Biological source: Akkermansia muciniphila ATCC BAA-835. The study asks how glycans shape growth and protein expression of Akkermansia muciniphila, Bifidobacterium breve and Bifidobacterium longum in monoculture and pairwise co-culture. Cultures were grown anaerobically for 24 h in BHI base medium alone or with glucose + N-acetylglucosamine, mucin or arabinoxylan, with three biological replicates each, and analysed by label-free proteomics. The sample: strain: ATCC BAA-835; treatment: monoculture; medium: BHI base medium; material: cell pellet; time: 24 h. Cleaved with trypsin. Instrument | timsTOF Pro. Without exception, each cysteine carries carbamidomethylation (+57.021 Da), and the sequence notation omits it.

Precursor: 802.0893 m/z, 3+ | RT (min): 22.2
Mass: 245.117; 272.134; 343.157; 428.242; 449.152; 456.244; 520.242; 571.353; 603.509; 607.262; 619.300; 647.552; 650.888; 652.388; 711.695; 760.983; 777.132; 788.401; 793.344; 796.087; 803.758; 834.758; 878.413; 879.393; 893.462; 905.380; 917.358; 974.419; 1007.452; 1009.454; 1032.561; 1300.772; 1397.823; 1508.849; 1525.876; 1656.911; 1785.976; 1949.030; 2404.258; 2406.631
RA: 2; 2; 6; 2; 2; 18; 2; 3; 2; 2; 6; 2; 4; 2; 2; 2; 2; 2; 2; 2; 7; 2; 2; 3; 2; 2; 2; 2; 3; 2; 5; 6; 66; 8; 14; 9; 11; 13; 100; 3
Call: VDGALYEMQPPPVHLSVPVISR
Match probability: 90%
Could also be: none found
Mods: none
Molecular formula: C109H174N28O31S
Precursor mass error: -6.6 ppm
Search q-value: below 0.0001
Protein's organism: Akkermansia muciniphila
Measured neutral mass: 2403.246 Da
Fragment annotation: 2404.258 is prec, 1397.823 is y13, 456.244 is b5, 1525.876 is y14, 1949.030 is y17, 1785.976 is y16, 1656.911 is y15, 1508.849 is y14-NH3, 619.300 is b6, 343.157 is b4, 1300.772 is y12, 650.888 is y12++, 1007.452 is b9, 571.353 is y5, 879.393 is b8, 796.087 is prec-H2O+++